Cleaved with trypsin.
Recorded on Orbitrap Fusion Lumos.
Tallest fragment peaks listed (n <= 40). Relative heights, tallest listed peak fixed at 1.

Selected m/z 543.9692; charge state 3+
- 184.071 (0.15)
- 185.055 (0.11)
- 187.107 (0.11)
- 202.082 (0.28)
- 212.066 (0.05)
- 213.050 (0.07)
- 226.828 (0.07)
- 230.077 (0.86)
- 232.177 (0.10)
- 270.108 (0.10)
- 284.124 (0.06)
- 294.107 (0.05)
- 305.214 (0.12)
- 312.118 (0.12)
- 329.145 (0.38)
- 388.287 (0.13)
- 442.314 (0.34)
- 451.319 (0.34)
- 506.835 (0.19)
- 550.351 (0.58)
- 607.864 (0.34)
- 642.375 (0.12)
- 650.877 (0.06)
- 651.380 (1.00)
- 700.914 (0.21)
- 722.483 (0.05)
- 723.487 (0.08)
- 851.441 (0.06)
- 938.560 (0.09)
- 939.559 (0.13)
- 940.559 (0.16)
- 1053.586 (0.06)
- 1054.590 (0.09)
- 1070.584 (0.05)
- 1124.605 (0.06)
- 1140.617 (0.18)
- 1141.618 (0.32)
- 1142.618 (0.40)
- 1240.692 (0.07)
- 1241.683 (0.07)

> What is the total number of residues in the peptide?
Residues: 9.

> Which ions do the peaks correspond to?
451.319 [y1], 442.314 [y2(2+)], 506.835 [y3(2+)], 550.351 [y4(2+)], 607.864 [y5(2+)], 651.380 [y6(2+)], 700.914 [y7(2+)], 230.077 [b2], 329.145 [b3], 642.375 [y6-H2O(2+)], 212.066 [b2-H2O], 213.050 [b2-NH3], 312.118 [b3-NH3], 202.082 [a2], 187.107 [internal VS], 305.214 [cleaved tag]

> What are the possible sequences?
1. NDVSDSEK(tmtpro)K(tmtpro)	confident

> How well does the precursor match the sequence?
By calculation the m/z is 543.9695, which means an error of -0.5 ppm.

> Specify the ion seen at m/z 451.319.
m/z 451.319, ion y1, the last residue (K), charge 1+.